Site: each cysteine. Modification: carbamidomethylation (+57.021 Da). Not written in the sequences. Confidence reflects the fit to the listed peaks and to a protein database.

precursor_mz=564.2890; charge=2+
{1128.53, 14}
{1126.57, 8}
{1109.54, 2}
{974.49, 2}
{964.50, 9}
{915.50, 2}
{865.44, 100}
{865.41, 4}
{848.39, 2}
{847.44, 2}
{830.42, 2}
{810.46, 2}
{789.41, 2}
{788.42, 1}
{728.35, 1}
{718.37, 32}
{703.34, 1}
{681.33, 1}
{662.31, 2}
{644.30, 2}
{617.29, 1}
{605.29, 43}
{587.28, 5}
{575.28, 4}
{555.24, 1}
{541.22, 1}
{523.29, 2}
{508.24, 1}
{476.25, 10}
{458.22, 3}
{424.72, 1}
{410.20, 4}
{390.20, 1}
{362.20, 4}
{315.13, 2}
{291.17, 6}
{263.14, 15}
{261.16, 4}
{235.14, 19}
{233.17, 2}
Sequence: YVFIENASGK
Certainty: almost certain
Modifications: none
Elemental formula: C52H78N12O16
Monoisotopic mass: 1126.5659 Da
Cleavages seen: 7 of 9
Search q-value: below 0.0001
Protein match: Biotin/lipoyl attachment domain-containing protein (Amuc_0947, B2UQP4)
Residues: 229-238
Protein's organism: Akkermansia muciniphila
Precursor neutral mass: 1126.563 Da
Stretches of unproven order: S8-K10
Labelled peaks: 865.44 -> y8, 605.29 -> y6, 718.37 -> y7, 235.14 -> a2, 263.14 -> b2, 476.25 -> y5, 964.50 -> y9, 291.17 -> y3, 587.28 -> y6-H2O, 362.20 -> y4, 410.20 -> b3, 261.16 -> internal FI, 847.44 -> y8-H2O, 233.17 -> internal FI-CO, 523.29 -> b4, 315.13 -> internal ENA, 390.20 -> internal FIE

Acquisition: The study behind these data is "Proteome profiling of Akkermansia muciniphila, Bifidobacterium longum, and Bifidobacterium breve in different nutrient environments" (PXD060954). The sample under study is from Akkermansia muciniphila ATCC BAA-835. Sample details: strain: ATCC BAA-835; treatment: monoculture; medium: BHI base medium; material: cell pellet; time: 24 h. The protease used was trypsin. The instrument in this experiment was timsTOF Pro.